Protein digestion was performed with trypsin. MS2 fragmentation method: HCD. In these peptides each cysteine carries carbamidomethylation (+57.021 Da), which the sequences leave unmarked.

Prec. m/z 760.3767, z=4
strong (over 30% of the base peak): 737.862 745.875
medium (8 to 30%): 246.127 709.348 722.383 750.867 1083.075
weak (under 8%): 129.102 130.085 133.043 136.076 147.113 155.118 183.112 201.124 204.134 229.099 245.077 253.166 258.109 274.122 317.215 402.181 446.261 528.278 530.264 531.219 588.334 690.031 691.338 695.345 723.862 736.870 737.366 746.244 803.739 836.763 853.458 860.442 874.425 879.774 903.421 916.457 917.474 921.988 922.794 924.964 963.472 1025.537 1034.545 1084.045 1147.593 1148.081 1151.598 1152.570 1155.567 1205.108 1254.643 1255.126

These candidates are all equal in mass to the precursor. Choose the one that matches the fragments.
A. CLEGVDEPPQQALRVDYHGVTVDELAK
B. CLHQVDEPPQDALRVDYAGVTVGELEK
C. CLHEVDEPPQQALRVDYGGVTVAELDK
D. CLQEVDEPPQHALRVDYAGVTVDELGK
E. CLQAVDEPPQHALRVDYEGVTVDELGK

D, sequence CLQEVDEPPQHALRVDYAGVTVDELGK.

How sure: confident, 99%
What each peak is:
147.113 → y1 +K
204.134 → y2 +G
317.215 → y3 +L
446.261 → y4 +E
1151.598 → y11
853.458 → y16^2+
921.988 → y17^2+ +H
1034.545 → y19^2+ +PQ
690.031 → y19^3+
1083.075 → y20^2+ +P
722.383 → y20^3+
1147.593 → y21^2+ +E
1205.108 → y22^2+ +D
803.739 → y22^3+
1254.643 → y23^2+ +V
836.763 → y23^3+
879.774 → y24^3+ +E
274.122 → b2 +CL
402.181 → b3 +Q
531.219 → b4 +E
129.102 → y1-H2O
130.085 → y1-NH3
1025.537 → y19-H2O^2+
133.043 → a1
246.127 → a2
136.076 → imm(Y)